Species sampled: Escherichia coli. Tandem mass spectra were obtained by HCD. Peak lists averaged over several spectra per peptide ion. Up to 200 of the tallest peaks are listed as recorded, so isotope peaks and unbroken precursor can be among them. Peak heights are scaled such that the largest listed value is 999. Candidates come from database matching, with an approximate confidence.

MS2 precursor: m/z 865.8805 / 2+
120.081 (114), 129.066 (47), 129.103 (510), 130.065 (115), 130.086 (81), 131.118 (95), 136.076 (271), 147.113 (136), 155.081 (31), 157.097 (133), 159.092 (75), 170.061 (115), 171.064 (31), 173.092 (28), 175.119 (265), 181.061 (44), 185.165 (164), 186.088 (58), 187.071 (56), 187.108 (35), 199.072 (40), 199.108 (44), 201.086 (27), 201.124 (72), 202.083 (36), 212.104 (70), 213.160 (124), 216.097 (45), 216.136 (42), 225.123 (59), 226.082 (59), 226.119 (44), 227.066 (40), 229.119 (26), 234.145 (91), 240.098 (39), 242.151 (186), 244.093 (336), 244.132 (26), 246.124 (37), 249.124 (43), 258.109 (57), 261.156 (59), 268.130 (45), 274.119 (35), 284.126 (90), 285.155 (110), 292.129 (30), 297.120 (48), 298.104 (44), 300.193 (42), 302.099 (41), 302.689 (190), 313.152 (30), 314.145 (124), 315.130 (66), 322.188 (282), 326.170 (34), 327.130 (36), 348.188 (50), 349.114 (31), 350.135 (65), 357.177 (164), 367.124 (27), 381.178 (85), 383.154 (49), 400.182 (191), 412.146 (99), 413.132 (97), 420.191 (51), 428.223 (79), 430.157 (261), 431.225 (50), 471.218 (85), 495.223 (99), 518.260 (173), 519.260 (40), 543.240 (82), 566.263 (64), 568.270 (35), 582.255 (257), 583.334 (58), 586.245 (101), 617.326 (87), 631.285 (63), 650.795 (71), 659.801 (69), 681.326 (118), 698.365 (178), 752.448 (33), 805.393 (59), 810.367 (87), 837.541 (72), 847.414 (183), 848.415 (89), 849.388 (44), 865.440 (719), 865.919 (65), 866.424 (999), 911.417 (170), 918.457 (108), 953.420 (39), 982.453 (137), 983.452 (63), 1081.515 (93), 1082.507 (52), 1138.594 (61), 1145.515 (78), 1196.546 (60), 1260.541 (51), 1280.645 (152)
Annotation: 129.103 -> a1, 130.086 -> y1-NH3, 136.076 -> imm. Y, 147.113 -> y1, 157.097 -> b1, 216.136 -> y2-H2O, 234.145 -> y2, 268.130 -> b2-NH3, 285.155 -> b2, 302.099 -> internal DAD, 315.130 -> internal QDA, 349.114 -> internal SNM(ox), 350.135 -> internal ADY, 381.178 -> y3, 383.154 -> b3-NH3, 400.182 -> b3, 430.157 -> internal QDAD, 431.225 -> y4-CH4SO, 471.218 -> b4, 495.223 -> y4, 518.260 -> y5-CH4SO, 519.260 -> y5-CH4SO isotope, 582.255 -> y5, 586.245 -> b5, 617.326 -> y6-CH4SO, 681.326 -> y6, 810.367 -> y7, 847.414 -> y8-CH4SO, 848.415 -> y8-CH4SO isotope, 911.417 -> y8, 918.457 -> y9-CH4SO, 982.453 -> y9, 983.452 -> y9 isotope, 1081.515 -> y10-CH4SO, 1082.507 -> y10-CH4SO isotope, 1145.515 -> y10, 1196.546 -> y11-CH4SO, 1260.541 -> y11
Candidate: (carb)-IQDADYATEVSNM(ox)SK
Estimated confidence: 99%
Modifications: carbamylation on the N-terminus and oxidation on M13; Formula: C70H111N19O30S; Theoretical neutral mass: 1729.7465 Da; Intensity explained: 38%; Bonds covered: 14 of 14; Residues the ladder does not order: none